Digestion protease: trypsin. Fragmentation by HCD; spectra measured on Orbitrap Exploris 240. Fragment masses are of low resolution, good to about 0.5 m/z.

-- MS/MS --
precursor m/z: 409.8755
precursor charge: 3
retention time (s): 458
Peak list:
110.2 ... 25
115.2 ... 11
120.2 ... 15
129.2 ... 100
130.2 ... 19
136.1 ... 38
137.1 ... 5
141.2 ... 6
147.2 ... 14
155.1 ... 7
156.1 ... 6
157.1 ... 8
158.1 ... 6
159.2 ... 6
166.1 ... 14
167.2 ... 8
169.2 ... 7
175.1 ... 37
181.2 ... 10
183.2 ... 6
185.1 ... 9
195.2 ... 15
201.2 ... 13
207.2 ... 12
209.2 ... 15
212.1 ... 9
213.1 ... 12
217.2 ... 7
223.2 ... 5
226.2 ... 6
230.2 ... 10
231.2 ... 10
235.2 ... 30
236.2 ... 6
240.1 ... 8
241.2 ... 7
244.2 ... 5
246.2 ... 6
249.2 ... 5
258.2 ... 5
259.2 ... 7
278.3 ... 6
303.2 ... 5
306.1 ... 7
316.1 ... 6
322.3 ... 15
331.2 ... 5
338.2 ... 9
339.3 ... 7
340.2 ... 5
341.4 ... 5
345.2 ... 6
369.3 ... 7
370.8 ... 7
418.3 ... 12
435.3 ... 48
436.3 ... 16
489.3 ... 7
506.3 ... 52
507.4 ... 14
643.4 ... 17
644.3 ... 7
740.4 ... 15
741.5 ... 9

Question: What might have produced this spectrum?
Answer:
- TKEEPHAPYR - 0.98

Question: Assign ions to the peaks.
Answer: imm H at 110.2 | imm Y at 136.1 | y1-18 at 157.1 | y1 at 175.1 | b2-18 at 212.1 | b2-17 at 213.1 | b2 at 230.2 | y5^2+ at 322.3 | a3 at 331.2 | y2 at 338.2 | y3-17 at 418.3 | y3 at 435.3 | y3 M+1 at 436.3 | y4-17 at 489.3 | y4 at 506.3 | y4 M+1 at 507.4 | y5 at 643.4 | y5 M+1 at 644.3 | y6 at 740.4 | y6 M+1 at 741.5

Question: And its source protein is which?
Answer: Transferrin (Tsf1, Q86PH6), residues 113 to 122.